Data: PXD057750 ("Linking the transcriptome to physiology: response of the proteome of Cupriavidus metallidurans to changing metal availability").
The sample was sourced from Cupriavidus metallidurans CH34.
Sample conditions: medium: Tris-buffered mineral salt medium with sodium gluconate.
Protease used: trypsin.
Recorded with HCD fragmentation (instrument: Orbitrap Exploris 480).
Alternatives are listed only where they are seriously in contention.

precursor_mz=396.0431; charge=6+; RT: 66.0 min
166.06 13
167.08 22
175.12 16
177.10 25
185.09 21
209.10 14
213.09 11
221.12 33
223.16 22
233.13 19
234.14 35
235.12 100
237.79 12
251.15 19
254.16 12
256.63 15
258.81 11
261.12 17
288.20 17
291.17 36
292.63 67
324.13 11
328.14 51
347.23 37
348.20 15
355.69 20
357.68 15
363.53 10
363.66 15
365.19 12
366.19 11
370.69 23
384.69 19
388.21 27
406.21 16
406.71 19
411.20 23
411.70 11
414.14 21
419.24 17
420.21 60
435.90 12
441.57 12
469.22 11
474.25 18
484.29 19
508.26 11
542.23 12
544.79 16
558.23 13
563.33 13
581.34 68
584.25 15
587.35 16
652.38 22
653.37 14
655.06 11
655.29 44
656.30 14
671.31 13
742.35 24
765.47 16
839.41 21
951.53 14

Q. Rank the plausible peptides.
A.
* M[Oxidation]EHKLPSLPYAHDALAPHISK (prob. 0.99)

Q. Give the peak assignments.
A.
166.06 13 n/a
167.08 22 n/a
175.12 16 n/a
177.10 25 n/a
185.09 21 n/a
209.10 14 n/a
213.09 11 b2-CH4SO
221.12 33 n/a
223.16 22 n/a
233.13 19 n/a
234.14 35 y2
235.12 100 n/a
237.79 12 n/a
251.15 19 n/a
254.16 12 n/a
256.63 15 n/a
258.81 11 n/a
261.12 17 n/a
288.20 17 n/a
291.17 36 y5(2+)
292.63 67 n/a
324.13 11 internal AHD
328.14 51 n/a
347.23 37 y3
348.20 15 internal PHI
355.69 20 n/a
357.68 15 n/a
363.53 10 y10(3+)
363.66 15 n/a
365.19 12 n/a
366.19 11 n/a
370.69 23 n/a
384.69 19 n/a
388.21 27 n/a
406.21 16 n/a
406.71 19 n/a
411.20 23 b7-H2O(2+)
411.70 11 b7-NH3(2+)
414.14 21 b3
419.24 17 internal LAPH
420.21 60 b7(2+)
435.90 12 n/a
441.57 12 y12(3+)
469.22 11 internal PYAH
474.25 18 n/a
484.29 19 y4
508.26 11 n/a
542.23 12 b4
544.79 16 y10(2+)
558.23 13 n/a
563.33 13 y5-H2O
581.34 68 y5
584.25 15 internal PYAHD
587.35 16 n/a
652.38 22 y6
653.37 14 y18(3+)
655.06 11 n/a
655.29 44 internal PYAHDA
656.30 14 n/a
671.31 13 n/a
742.35 24 n/a
765.47 16 y7
839.41 21 b7
951.53 14 y9

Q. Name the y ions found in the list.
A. y2, y3, y4, y5, y6, y7, y9, y10, y12 and y18.

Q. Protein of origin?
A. Superoxide dismutase (sodB, Q1LR01), residues 1 to 21.

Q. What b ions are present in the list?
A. b3, b4 and b7.

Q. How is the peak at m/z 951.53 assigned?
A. The peak at m/z 951.53 is assigned to y9, which represents the last 9 residues (DALAPHISK), charge 1+.